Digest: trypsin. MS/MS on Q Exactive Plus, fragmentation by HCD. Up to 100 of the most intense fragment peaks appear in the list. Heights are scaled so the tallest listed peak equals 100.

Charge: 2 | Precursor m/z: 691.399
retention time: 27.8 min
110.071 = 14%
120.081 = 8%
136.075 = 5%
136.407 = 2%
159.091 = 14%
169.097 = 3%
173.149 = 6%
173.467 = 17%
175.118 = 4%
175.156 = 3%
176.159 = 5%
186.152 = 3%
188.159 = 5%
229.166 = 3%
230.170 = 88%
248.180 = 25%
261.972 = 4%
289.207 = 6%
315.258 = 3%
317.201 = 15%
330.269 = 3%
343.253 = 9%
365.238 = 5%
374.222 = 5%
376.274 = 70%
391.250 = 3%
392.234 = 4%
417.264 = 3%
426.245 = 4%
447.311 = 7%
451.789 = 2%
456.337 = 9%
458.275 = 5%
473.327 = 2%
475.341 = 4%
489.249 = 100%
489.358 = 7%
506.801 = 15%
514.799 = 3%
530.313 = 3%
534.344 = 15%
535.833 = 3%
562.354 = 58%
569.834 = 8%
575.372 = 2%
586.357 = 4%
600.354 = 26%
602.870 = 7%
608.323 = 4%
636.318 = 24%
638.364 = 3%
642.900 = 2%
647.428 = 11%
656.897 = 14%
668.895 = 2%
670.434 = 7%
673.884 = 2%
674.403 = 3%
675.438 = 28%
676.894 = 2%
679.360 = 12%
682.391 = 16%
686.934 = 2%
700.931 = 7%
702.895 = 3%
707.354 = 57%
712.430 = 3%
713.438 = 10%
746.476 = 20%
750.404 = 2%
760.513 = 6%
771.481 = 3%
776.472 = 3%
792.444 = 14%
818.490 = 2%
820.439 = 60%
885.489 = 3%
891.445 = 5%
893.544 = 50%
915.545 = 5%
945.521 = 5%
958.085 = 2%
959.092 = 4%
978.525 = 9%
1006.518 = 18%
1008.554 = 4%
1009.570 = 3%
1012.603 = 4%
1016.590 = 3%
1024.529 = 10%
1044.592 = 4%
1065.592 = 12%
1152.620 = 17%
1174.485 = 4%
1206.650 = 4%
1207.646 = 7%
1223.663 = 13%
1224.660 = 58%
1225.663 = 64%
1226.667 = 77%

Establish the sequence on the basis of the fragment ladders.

The neutral mass is 1380.783 Da for the 2+ precursor at m/z 691.399.

From the C-terminus, the y series, with water plus one proton (19.018) as its origin:
y1 376.274: +357.256 = K(+229.16)
y2 562.354: +186.080 = W
y3 675.438: +113.084 = L/I
y4 746.476: +71.038 = A
y5 893.544: +147.068 = F
y7 1065.592: +172.048 = possibly D + G
MH+ minus the last y ion: 316.20 = S with the terminal +229.16

b fragments, read from the N-terminus, starting with one proton (1.007):
b1 317.201: +316.194 = S with the terminal +229.16
b2 374.222: +57.021 = G
b3 489.249: +115.027 = D
b4 636.318: +147.069 = F
b5 707.354: +71.036 = A
b6 820.439: +113.085 = L/I
b7 1006.518: +186.079 = W
MH+ minus water minus the last b ion: 357.26 = K(+229.16)

Answer: the peptide is (tmt)-SGDFALWK(tmt), with calculated mass 1380.781 Da. The steps do not tell L from I, so the letters chosen there are not shown by the ladders.

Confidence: 0.99
Fragment matches: 120.081 = Imm-F, 159.091 = Imm-W, 230.170 = whole tag, 289.207 = a1, 317.201 = b1, 374.222 = b2, 376.274 = y1, 489.249 = b3, 562.354 = y2, 608.323 = a4, 636.318 = b4, 675.438 = y3, 679.360 = a5, 682.391 = precursor-H2O++, 707.354 = b5, 746.476 = y4, 792.444 = a6, 820.439 = b6, 893.544 = y5, 978.525 = a7, 1006.518 = b7, 1065.592 = y7